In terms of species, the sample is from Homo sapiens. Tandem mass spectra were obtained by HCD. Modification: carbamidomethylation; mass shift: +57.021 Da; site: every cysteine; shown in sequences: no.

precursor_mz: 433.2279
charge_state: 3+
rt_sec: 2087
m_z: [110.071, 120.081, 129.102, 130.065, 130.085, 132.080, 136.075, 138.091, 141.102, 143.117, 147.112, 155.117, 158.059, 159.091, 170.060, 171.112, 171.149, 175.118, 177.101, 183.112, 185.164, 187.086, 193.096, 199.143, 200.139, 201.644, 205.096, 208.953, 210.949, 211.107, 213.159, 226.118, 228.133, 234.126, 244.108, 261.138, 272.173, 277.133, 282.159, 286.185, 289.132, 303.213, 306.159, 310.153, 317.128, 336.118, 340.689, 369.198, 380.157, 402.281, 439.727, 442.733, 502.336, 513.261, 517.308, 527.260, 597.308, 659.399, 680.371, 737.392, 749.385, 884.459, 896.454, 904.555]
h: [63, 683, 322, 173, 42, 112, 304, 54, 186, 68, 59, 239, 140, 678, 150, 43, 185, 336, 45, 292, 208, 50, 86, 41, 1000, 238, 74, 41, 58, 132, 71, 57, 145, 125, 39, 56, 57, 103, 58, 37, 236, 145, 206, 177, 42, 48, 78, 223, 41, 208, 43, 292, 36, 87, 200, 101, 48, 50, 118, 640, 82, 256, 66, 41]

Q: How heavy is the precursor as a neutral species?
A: Computed: 1296.662 Da. Method: (m/z − 1.00728) × 3.

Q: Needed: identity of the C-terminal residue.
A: Arginine (R).

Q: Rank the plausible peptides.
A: NLWFGYDVKR (prob. 99%)

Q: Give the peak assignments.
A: 120.081 imm F; 136.075 imm Y; 159.091 imm W; 175.118 y1; 177.101 FG-CO internal; 200.139 a2; 201.644 y3++; 205.096 FG internal; 211.107 b2-NH3; 228.133 b2; 286.185 y2-NH3; 303.213 y2; 336.118 GYD internal; 340.689 y5++; 369.198 y6++; 402.281 y3; 442.733 y7++; 517.308 y4; 527.260 y8-NH3++; 680.371 y5; 737.392 y6; 884.459 y7

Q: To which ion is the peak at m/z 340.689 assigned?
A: m/z 340.689 is assigned as y5++, that is, the last 5 residues (YDVKR), charge 2+.

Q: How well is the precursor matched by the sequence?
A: Theory gives m/z 433.2278; the error is then +0.3 ppm.

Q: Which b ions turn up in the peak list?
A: b2.

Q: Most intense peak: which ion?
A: m/z 200.139 represents a2, namely the first 2 residues (NL), charge 1+, minus CO.